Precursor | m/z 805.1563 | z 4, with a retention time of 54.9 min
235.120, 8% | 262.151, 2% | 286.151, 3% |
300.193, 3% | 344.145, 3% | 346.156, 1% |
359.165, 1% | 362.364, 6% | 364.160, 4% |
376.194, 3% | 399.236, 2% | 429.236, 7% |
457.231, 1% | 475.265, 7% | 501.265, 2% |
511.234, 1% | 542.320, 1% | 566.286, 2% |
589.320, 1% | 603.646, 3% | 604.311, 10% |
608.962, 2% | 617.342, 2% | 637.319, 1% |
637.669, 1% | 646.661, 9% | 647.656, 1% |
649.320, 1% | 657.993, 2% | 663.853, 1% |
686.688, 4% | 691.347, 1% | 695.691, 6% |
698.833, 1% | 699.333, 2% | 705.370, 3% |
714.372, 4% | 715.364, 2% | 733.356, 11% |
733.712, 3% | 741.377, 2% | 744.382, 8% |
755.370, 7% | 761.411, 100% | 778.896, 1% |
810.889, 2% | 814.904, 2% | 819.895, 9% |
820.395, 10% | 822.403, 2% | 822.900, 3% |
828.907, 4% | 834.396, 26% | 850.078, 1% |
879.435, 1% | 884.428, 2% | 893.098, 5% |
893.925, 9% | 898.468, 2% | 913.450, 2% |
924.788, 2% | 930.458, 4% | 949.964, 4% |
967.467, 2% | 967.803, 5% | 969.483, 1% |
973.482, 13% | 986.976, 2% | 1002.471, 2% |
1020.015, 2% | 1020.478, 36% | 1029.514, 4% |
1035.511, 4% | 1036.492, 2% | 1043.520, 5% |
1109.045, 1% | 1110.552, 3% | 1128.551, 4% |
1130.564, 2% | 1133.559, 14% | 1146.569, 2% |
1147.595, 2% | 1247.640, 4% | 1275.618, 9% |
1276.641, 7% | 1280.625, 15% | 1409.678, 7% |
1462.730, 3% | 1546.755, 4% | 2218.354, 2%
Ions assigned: 262.151 y2 +SR, 376.194 y3 +N, 475.265 y4 +V, 604.311 y5 +E, 733.356 y6 +E, 834.396 y7 +T, 1020.478 y8 +W, 1133.559 y9 +L, 1280.625 y10 +F, 1409.678 y11 +E, 1546.755 y12 +H, 822.403 y13(2+) +P, 1109.045 y18(2+), 930.458 y23(3+), 973.482 y24(3+) +E, 1035.511 y25(3+) +K[Carboxymethyl], 300.193 b2 +IK[Carboxymethyl], 429.236 b3 +E, 542.320 b4 +L, 501.265 b8(2+), 663.853 b11(2+) +PVE, 714.372 b12(2+) +T, 603.646 b15(3+) +FPH, 969.483 b16(2+) +E, 646.661 b16(3+), 695.691 b17(3+) +F, 359.165 y3-NH3, 1002.471 y8-H2O, 741.377 b6-NH3, 705.370 b12-H2O(2+), 778.896 b13-H2O(2+), 235.120 PH internal, 364.160 PHE internal, 511.234 FPHE internal, 822.900 y13(2+) isotope
Top candidate: IK[Carboxymethyl]ELESSRPVETFPHEFLWTEEVNSR
Estimated probability: 70%
Could also be: none found
Observed mass: 3216.596 Da

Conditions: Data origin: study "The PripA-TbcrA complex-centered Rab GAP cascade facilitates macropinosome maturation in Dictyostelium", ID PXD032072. Source species: Dictyostelium discoideum. The study identifies the PripA-TbcrA complex acting as a Rab GAP cascade during macropinosome maturation in Dictyostelium. Proteins bound to PripA-GFP were pulled down with anti-GFP beads, separated by SDS-PAGE, and each lane was cut into three slices for LC-MS/MS. Peptides were generated by digestion with trypsin. These are HCD spectra acquired on Q Exactive.